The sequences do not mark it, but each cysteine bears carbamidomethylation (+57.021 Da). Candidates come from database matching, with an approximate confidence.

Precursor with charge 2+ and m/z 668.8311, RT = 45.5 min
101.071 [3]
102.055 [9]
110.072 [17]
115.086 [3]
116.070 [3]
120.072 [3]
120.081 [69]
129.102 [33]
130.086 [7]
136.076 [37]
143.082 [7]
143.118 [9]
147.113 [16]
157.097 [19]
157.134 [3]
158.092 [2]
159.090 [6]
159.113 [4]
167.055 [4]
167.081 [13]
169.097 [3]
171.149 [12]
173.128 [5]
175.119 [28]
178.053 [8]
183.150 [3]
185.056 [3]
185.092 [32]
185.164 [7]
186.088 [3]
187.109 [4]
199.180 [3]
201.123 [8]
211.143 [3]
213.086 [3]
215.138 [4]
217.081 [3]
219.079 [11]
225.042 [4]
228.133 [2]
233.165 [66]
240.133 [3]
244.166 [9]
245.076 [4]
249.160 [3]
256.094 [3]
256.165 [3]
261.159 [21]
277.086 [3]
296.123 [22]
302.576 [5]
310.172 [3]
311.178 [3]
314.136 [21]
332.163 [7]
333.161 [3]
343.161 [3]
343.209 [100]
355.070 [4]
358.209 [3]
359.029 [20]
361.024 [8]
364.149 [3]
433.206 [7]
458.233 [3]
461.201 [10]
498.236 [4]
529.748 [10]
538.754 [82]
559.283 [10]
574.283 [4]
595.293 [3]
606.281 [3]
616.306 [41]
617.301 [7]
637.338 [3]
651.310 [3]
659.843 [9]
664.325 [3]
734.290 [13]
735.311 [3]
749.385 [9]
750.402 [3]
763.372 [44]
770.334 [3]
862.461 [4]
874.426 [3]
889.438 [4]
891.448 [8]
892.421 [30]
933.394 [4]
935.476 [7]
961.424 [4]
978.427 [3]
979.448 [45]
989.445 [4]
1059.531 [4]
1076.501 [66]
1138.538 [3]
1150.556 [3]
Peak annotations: 102.06 -> imm. E, 120.08 -> imm. F, 157.10 -> int. PS-CO, 158.09 -> y1-NH3, 167.08 -> int. PS-H2O, 169.10 -> int. PA, 175.12 -> y1, 183.15 -> int. LP-CO, 185.09 -> int. PS, 211.14 -> int. LP, 213.09 -> int. DP, 217.08 -> int. SE, 233.17 -> a2, 261.16 -> b2, 296.12 -> int. PSE-H2O, 314.14 -> int. PSE, 343.21 -> y3, 358.21 -> b3, 364.15 -> int. SEF, 458.23 -> y4, 461.20 -> int. PSEF, 529.75 -> y10-H2O^2, 538.75 -> y10^2, 559.28 -> y5, 574.28 -> b5, 595.29 -> y11^2, 616.31 -> y6, 763.37 -> y7, 892.42 -> y8, 979.45 -> y9, 1076.50 -> y10
Ranked matches: {"FLPSEFGTDPAR": "confident"}
PTMs: none | Elemental formula: C61H89N15O19 | Error: +1.3 ppm | Bonds covered: 10 of 11 | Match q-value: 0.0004 | Measured neutral mass: 1335.648 Da | Residues the ladder does not order: P10-A11

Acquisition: Proteolysis: trypsin. Instrument | Q Exactive HF.